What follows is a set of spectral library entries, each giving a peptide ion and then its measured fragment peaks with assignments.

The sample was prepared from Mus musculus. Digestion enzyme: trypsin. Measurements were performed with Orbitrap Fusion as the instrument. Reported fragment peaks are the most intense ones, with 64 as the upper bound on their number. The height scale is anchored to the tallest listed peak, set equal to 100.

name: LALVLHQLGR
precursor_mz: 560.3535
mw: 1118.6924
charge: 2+
mz_values: [110.072, 113.267, 116.698, 122.296, 135.695, 141.330, 149.130, 149.138, 149.147, 149.157, 149.161, 149.166, 149.171, 149.175, 149.180, 149.190, 149.194, 149.199, 149.204, 149.208, 149.213, 149.217, 149.226, 149.231, 149.240, 157.134, 162.450, 175.119, 181.544, 185.129, 185.165, 185.571, 189.116, 203.231, 213.161, 249.099, 251.151, 266.126, 268.693, 284.198, 292.373, 298.214, 305.676, 350.220, 397.282, 473.285, 610.344, 622.731, 629.950, 635.332, 722.547, 723.428, 822.498, 935.582, 1006.621]
intensity_values: [19, 6, 6, 6, 7, 8, 9, 10, 15, 17, 19, 22, 34, 18, 74, 43, 25, 30, 17, 18, 8, 13, 9, 11, 10, 20, 9, 12, 63, 68, 31, 9, 8, 10, 14, 9, 19, 22, 9, 15, 9, 41, 41, 14, 10, 40, 100, 11, 9, 11, 11, 94, 45, 23, 15]
ann: ["imm H", null, null, null, null, null, null, null, null, null, null, null, null, null, null, null, null, null, null, null, null, null, null, null, null, "a(2)", null, "y(1)", null, "b(2)", "LV-28 internal", null, null, null, "LV internal", null, "LH internal", "HQ internal", null, "ALV internal", null, "b(3)", "y(5)(2+)", "VLH internal", "b(4)", "y(4)", "y(5)", null, null, null, null, "y(6)", "y(7)", "y(8)", "y(9)"]
Estimated confidence: 99%

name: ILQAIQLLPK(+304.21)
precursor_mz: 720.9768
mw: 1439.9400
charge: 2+
mz_values: [111.066, 121.490, 123.754, 139.646, 140.892, 145.985, 152.476, 155.893, 158.639, 159.696, 166.805, 167.106, 181.546, 184.114, 186.419, 199.181, 200.103, 217.913, 226.971, 227.176, 234.779, 242.151, 244.223, 296.163, 313.188, 341.183, 355.235, 381.251, 388.289, 393.924, 411.296, 426.273, 451.321, 490.754, 494.333, 539.360, 548.375, 587.485, 661.460, 774.544, 936.544, 1100.246]
intensity_values: [4, 4, 4, 4, 4, 5, 4, 5, 5, 5, 5, 4, 12, 6, 5, 15, 11, 6, 5, 10, 5, 26, 5, 6, 31, 7, 31, 7, 8, 7, 6, 28, 16, 6, 6, 6, 100, 6, 14, 9, 6, 6]
ann: [null, null, null, null, null, null, null, null, null, null, null, null, null, null, null, "a(2)", "QA internal", null, null, "b(2)", null, "LQ internal", null, null, "LQA internal", null, "b(3)", null, null, null, null, "b(4)", "y(1)", null, null, "b(5)", "y(2)", null, "y(3)", "y(4)", null, null]
Estimated confidence: 99%

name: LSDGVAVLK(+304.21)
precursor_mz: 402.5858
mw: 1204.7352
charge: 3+
mz_values: [140.144, 143.118, 157.098, 157.134, 161.091, 171.113, 173.056, 173.129, 181.536, 183.113, 185.129, 185.165, 197.166, 201.124, 203.067, 211.181, 225.161, 226.119, 227.176, 228.135, 230.171, 232.177, 239.176, 242.078, 244.130, 254.114, 255.171, 260.089, 272.125, 295.141, 298.141, 305.215, 313.152, 314.136, 316.151, 323.136, 323.226, 328.151, 331.126, 331.163, 341.147, 343.162, 359.157, 370.199, 373.173, 384.189, 388.289, 399.189, 412.184, 426.237, 427.220, 430.195, 444.211, 444.247, 450.320, 451.322, 454.231, 470.263, 472.242, 498.257, 515.284, 525.269, 543.280, 564.406]
intensity_values: [6, 8, 7, 5, 5, 6, 3, 3, 4, 6, 4, 4, 3, 7, 8, 8, 3, 4, 5, 14, 9, 3, 4, 3, 6, 3, 3, 26, 21, 5, 4, 11, 12, 5, 3, 5, 2, 6, 6, 11, 9, 9, 12, 3, 5, 4, 5, 6, 8, 4, 9, 8, 3, 10, 5, 100, 2, 3, 5, 4, 3, 5, 2, 28]
ann: [null, null, null, null, null, null, null, "a(2)", null, "b(2)-18", null, null, null, "b(2)", null, null, null, null, null, "GVA internal", null, null, null, "SDG-18 internal", null, null, null, "SDG internal", "DGV internal", null, "b(3)-18", "tag ion", null, null, "b(3)", null, null, null, null, null, null, "DGVA internal", "SDGV internal", null, "b(4)", null, null, null, null, null, null, null, null, "a(5)", null, "y(1)", "b(5)-18", null, "b(5)", null, "a(6)", "b(6)-18", "b(6)", "y(2)"]
Estimated confidence: 99%

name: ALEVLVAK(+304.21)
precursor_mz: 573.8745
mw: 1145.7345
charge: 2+
mz_values: [115.161, 119.994, 120.608, 136.208, 137.790, 148.221, 148.895, 150.643, 151.893, 157.134, 160.709, 165.250, 175.145, 181.536, 183.113, 184.578, 185.129, 185.166, 201.124, 208.485, 210.523, 213.161, 229.119, 230.171, 243.135, 284.198, 295.384, 305.215, 314.172, 314.185, 324.193, 342.204, 345.268, 372.613, 373.697, 383.453, 385.246, 388.289, 390.813, 413.241, 427.257, 451.322, 522.359, 526.813, 621.370, 621.428, 734.512]
intensity_values: [4, 4, 4, 4, 4, 5, 5, 5, 5, 73, 6, 5, 5, 27, 7, 6, 100, 10, 10, 5, 6, 14, 27, 11, 11, 10, 6, 9, 74, 7, 5, 21, 6, 6, 6, 5, 7, 7, 7, 28, 6, 56, 94, 8, 6, 66, 27]
ann: [null, null, null, null, null, null, null, null, null, "a(2)", null, null, null, null, null, null, "b(2)", "VL-28 internal", "EV-28 internal", null, null, "VL internal", "EV internal", null, "LE internal", "LVA internal", null, "tag ion", "b(3)", null, "LEV-18 internal", "LEV internal", null, null, null, null, "a(4)", null, null, "b(4)", null, "y(1)", "y(2)", null, null, "y(3)", "y(4)"]
Estimated confidence: 99%